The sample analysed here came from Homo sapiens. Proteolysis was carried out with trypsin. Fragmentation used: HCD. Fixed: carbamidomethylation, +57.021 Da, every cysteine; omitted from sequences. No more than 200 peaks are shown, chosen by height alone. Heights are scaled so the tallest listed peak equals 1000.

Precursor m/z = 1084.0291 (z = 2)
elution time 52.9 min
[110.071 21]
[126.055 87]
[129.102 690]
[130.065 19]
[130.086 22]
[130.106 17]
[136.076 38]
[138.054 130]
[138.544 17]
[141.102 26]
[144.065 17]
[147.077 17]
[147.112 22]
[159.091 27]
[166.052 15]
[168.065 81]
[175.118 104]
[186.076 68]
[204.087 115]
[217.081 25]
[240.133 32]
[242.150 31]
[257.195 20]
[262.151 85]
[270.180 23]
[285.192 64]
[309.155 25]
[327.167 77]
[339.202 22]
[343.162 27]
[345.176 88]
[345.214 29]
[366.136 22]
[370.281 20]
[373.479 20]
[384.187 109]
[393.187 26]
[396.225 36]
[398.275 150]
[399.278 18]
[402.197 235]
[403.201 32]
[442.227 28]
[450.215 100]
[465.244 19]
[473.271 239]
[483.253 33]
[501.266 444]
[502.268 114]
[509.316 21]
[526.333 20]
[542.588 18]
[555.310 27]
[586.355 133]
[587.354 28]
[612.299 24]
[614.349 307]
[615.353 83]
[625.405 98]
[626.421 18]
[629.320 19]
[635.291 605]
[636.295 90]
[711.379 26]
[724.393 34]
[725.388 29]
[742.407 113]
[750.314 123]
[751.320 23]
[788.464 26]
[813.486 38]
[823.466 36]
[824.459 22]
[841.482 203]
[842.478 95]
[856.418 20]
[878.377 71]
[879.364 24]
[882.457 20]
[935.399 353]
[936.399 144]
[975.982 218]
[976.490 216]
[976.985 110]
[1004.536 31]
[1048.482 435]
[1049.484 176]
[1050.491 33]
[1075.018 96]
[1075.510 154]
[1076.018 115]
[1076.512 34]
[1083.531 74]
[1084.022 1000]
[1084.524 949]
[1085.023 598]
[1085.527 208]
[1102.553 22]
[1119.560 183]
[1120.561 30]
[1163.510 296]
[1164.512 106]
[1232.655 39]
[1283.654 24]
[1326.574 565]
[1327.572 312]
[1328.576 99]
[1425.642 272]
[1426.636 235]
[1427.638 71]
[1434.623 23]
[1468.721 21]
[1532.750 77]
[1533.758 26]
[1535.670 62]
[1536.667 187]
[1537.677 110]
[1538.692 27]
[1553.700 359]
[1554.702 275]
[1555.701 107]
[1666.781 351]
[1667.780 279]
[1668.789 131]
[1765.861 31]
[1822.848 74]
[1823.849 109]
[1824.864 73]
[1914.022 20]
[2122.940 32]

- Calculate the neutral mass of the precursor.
  2166.044 Da [(m/z − 1.00728) × 2].

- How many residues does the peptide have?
  Residue count: 20.

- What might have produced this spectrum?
    SEKGVIQVYDLGQDGQGMSR (0.99)

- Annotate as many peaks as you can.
  136.076 = Imm-Y; 175.118 = y1; 217.081 = b2; 242.150 = int(IQ); 262.151 = y2; 270.180 = int(GVI); 285.192 = int(KGV); 327.167 = b3-H2O; 345.176 = b3; 384.187 = b4-H2O; 393.187 = y3; 398.275 = int(KGVI); 399.278 = int(KGVI) 13C; 402.197 = b4; 403.201 = b4 13C; 450.215 = y4; 473.271 = a5; 483.253 = b5-H2O; 501.266 = b5; 502.268 = b5 13C; 586.355 = a6; 587.354 = a6 13C; 614.349 = b6; 615.353 = b6 13C; 635.291 = y6; 636.295 = y6 13C; 724.393 = b7-H2O; 725.388 = b7-NH3; 742.407 = b7; 750.314 = y7; 751.320 = y7 13C; 813.486 = a8; 823.466 = b8-H2O; 824.459 = b8-NH3; 841.482 = b8; 842.478 = b8 13C; 878.377 = y8; 935.399 = y9; 936.399 = y9 13C; 975.982 = y18 2+; 976.490 = y18 2+ 13C; 976.985 = y18 2+ 13C2; 1004.536 = b9; 1048.482 = y10; 1049.484 = y10 13C; 1050.491 = y10 13C2; 1075.018 = precursor-H2O 2+; 1075.510 = precursor-NH3 2+; 1076.018 = precursor-NH3 2+ 13C; 1076.512 = precursor-NH3 2+ 13C2; 1084.022 = precursor 2+; 1084.524 = precursor 2+ 13C; 1085.023 = precursor 2+ 13C2; 1085.527 = precursor 2+ 13C3; 1119.560 = b10; 1120.561 = b10 13C; 1163.510 = y11; 1164.512 = y11 13C; 1232.655 = b11; 1326.574 = y12; 1327.572 = y12 13C; 1328.576 = y12 13C2; 1425.642 = y13; 1426.636 = y13 13C; 1427.638 = y13 13C2; 1532.750 = b14; 1533.758 = b14 13C; 1535.670 = y14-H2O; 1536.667 = y14-NH3; 1537.677 = y14-NH3 13C; 1538.692 = y14-NH3 13C2; 1553.700 = y14; 1554.702 = y14 13C; 1555.701 = y14 13C2; 1666.781 = y15; 1667.780 = y15 13C; 1668.789 = y15 13C2; 1765.861 = y16

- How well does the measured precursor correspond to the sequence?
  Calculated m/z: 1084.0260; error: +2.8 ppm.